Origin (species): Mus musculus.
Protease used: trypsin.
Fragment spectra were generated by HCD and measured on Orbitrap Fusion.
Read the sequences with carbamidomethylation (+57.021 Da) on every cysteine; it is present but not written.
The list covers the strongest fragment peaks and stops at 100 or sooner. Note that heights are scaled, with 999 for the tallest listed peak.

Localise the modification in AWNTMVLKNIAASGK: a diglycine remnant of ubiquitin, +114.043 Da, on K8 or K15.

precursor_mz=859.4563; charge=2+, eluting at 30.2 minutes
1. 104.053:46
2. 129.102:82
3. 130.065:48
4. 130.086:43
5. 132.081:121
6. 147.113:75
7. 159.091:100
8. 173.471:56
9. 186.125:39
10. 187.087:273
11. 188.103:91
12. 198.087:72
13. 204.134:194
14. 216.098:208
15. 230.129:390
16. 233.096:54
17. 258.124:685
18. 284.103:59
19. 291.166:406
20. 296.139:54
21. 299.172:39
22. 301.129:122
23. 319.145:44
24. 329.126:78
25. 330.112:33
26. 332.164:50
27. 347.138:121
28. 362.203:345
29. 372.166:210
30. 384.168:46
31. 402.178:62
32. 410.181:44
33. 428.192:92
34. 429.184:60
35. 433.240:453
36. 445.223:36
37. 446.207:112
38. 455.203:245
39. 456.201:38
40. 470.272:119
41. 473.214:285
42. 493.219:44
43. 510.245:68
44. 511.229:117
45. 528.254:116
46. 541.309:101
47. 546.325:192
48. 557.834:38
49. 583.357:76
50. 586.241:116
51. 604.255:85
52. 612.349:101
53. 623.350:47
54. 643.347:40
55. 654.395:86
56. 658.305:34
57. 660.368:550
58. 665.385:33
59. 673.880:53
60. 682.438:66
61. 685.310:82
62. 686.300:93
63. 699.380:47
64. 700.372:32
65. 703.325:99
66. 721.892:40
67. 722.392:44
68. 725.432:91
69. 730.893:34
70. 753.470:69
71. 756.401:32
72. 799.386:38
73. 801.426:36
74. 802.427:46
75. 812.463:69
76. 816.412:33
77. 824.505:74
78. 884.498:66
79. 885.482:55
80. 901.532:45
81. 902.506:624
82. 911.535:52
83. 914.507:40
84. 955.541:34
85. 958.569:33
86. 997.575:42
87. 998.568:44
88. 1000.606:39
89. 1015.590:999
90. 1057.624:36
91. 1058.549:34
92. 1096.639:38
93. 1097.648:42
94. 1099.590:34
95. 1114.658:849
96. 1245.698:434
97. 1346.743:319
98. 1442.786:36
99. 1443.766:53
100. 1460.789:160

Checked against y3 at 291.166, y4 at 362.203 and y5 at 433.240: K8 fits, no fit for K15. The modification is assigned to K8: AWNTMVLK(+114.04)NIAASGK.

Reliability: 99%
Ions assigned: 104.053 -> imm. M, 129.102 -> y1-18, 130.086 -> y1-17, 147.113 -> y1, 159.091 -> imm. W, 186.125 -> y2-18, 188.103 -> int(NT-28), 198.087 -> int(NT-18), 204.134 -> y2, 216.098 -> int(NT), 230.129 -> a2, 233.096 -> int(TM), 258.124 -> b2, 291.166 -> y3, 299.172 -> int(NIA), 301.129 -> int(WN), 329.126 -> int(NTM-18), 332.164 -> int(TMV), 347.138 -> int(NTM), 362.203 -> y4, 372.166 -> b3, 384.168 -> int(WNT-18), 402.178 -> int(WNT), 433.240 -> y5, 445.223 -> a4, 446.207 -> int(NTMV), 455.203 -> b4-18, 470.272 -> int(LK(+114.04)N), 473.214 -> b4, 541.309 -> int(K(+114.04)NIA), 546.325 -> y6, 557.834 -> y10(2+), 583.357 -> int(LK(+114.04)NI), 586.241 -> b5-18, 604.255 -> b5, 623.350 -> y11(2+), 660.368 -> y7, 673.880 -> y12(2+), 685.310 -> b6-18, 686.300 -> b6-17, 703.325 -> b6, 721.892 -> y13-18(2+), 722.392 -> y13-18(2+) M+1, 730.893 -> y13(2+), 799.386 -> b7-17, 816.412 -> b7, 884.498 -> y8-18, 885.482 -> y8-17, 902.506 -> y8, 997.575 -> y9-18, 998.568 -> y9-17, 1015.590 -> y9, 1058.549 -> b8, 1096.639 -> y10-18, 1097.648 -> y10-18 M+1, 1114.658 -> y10, 1245.698 -> y11, 1346.743 -> y12, 1442.786 -> y13-18, 1443.766 -> y13-17, 1460.789 -> y13